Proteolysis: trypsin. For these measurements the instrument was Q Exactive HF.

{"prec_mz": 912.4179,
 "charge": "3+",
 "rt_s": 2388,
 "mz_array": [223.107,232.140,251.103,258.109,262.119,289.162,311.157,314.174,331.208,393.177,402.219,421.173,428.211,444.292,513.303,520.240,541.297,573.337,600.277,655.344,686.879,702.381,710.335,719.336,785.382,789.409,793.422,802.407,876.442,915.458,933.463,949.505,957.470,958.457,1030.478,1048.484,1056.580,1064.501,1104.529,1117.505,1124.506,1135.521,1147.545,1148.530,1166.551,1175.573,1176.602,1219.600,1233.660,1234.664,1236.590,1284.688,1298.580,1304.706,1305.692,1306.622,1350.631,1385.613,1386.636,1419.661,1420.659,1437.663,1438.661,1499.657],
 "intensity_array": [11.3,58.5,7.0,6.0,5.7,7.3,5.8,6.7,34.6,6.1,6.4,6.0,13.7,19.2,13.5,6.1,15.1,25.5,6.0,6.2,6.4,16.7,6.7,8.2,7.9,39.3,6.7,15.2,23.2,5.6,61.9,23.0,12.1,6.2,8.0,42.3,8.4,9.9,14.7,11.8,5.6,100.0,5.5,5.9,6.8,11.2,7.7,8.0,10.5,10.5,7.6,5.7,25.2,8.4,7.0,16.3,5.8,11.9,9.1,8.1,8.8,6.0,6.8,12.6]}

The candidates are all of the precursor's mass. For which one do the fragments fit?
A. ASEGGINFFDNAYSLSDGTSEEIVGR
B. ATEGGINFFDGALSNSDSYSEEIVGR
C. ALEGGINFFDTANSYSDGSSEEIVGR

C = ALEGGINFFDTANSYSDGSSEEIVGR.

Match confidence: confident
Explained peaks: 223.107 SY-CO internal; 232.140 y2; 251.103 SY internal; 262.119 NF internal; 314.174 b3; 331.208 y3; 428.211 b5; 444.292 y4; 513.303 a6; 541.297 b6; 573.337 y5; 655.344 b7; 702.381 y6; 785.382 b8-NH3; 789.409 y7; 802.407 b8; 876.442 y8; 915.458 y9-H2O; 933.463 y9; 1030.478 y10-H2O; 1048.484 y10; 1064.501 b10; 1117.505 y11-H2O; 1135.521 y11; 1147.545 b11-H2O; 1148.530 b11-NH3; 1236.590 b12; 1298.580 y12; 1350.631 b13; 1385.613 y13; 1419.661 b14-H2O; 1420.659 b14-H2O iso1; 1437.663 b14; 1438.661 b14 iso1; 1499.657 y14